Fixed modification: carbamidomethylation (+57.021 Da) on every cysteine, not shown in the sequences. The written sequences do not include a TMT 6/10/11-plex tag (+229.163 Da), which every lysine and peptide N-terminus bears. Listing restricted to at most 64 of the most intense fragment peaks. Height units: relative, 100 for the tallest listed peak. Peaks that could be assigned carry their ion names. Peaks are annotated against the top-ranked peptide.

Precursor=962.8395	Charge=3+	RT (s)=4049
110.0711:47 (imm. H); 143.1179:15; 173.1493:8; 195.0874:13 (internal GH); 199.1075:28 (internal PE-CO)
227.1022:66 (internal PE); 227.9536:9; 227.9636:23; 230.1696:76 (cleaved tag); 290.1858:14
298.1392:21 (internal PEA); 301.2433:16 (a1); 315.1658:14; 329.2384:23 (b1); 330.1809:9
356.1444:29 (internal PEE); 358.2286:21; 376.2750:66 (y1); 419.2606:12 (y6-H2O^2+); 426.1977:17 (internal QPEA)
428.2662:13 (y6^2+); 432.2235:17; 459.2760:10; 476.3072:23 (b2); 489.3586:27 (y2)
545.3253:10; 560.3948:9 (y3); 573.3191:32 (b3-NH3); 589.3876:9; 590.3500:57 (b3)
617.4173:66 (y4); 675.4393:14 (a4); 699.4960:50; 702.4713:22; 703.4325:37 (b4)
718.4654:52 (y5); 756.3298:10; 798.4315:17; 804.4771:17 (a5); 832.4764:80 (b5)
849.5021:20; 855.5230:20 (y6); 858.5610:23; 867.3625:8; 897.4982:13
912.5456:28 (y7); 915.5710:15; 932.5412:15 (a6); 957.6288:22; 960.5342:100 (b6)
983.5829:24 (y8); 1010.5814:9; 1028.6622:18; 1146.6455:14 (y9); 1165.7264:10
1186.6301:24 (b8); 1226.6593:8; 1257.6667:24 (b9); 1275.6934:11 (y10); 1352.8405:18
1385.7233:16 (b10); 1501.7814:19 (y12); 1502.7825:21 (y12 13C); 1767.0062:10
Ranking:
#1 VFNLEQPEAQPEEYAGHTGAIK, 99%
PTMs: only the fixed ones
Monoisotopic mass: 2885.4965 Da
Precursor mass error: +0.1 ppm
Intensity explained: 73%
Source protein: Serine-threonine kinase receptor-associated protein (wmd, Q9W1N4)
Organism: Drosophila melanogaster
Neutral mass: 2885.497 Da
Residues whose order the peaks leave open: P7-E8, P11-E12

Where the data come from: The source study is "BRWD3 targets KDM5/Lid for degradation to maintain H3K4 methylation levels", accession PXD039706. Taxonomy: Drosophila melanogaster. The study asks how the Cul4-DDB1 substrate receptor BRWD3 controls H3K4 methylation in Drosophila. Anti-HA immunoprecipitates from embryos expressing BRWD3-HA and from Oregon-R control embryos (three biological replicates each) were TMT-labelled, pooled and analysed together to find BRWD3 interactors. Conditions of this sample: material: embryos; time: 18-24 h after egg laying; extract: anti-HA immunoprecipitation; mixed conditions: BRWD3-HA IP and Oregon-R control IP, 3 replicates each. Cleaved with trypsin. Acquisition: HCD on Orbitrap Fusion.